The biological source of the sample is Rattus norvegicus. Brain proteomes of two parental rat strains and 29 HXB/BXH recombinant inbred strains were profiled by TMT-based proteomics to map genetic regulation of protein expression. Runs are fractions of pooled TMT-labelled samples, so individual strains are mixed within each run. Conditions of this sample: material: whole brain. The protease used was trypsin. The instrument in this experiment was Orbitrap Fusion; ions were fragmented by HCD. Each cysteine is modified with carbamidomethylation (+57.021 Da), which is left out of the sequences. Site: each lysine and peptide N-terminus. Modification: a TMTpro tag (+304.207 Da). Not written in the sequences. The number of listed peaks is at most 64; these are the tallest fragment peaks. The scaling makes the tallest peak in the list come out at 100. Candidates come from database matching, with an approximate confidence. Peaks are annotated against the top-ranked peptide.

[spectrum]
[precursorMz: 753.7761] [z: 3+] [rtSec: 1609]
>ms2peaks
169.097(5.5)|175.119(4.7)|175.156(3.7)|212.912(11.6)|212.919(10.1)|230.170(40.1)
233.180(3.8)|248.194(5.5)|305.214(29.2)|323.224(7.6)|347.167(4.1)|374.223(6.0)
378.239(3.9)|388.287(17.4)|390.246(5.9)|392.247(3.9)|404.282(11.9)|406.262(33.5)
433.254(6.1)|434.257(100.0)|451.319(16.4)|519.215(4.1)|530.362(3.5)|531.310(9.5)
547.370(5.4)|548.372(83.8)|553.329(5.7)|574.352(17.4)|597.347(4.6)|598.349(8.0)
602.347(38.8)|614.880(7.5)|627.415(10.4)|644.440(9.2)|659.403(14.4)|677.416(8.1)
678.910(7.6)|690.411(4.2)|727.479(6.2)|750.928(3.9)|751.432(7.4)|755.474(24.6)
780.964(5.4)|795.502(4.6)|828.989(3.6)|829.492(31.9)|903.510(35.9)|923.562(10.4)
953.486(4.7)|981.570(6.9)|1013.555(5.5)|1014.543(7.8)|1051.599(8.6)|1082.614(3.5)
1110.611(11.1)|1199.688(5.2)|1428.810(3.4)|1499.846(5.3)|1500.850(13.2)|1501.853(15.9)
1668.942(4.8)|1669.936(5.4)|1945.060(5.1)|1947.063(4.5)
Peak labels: PA internal at 169.097, whole tag at 305.214, a1 at 406.262, b1 at 434.257, y1 at 451.319, y2-H2O at 530.362, b2 at 531.310, y2 at 548.372, y9+++ at 553.329, a3 at 574.352, b3 at 602.347, b6++ at 614.880, PPK internal at 627.415, y3-H2O at 659.403, y3 at 677.416, b7++ at 678.910, PPKQ internal at 755.474, y8++ at 780.964, PAPPK internal at 795.502, y9++ at 829.492, y5 at 903.510, PAPPKQ internal at 923.562, PPKQPE internal at 981.570, y6-H2O at 1013.555, y6-NH3 at 1014.543
Top candidate: EPAPPKQPEEPK
Confidence: 99%
Alternative assignments: -
PTMs: only the fixed ones; Chemical formula: C84[13C]21H170N18[15N]6O29; Calculated monoisotopic mass: 2258.3092 Da; Precursor mass error: -1.2 ppm; Matched intensity: 64%; Backbone bonds with an ion: 9 of 11; Source protein: Prosaposin (Psap, P10960); Residues: 411-422; Organism: Rattus norvegicus; Measured neutral mass: 2258.306 Da; Order not fixed by the main ion series: P5-K6, P8-E9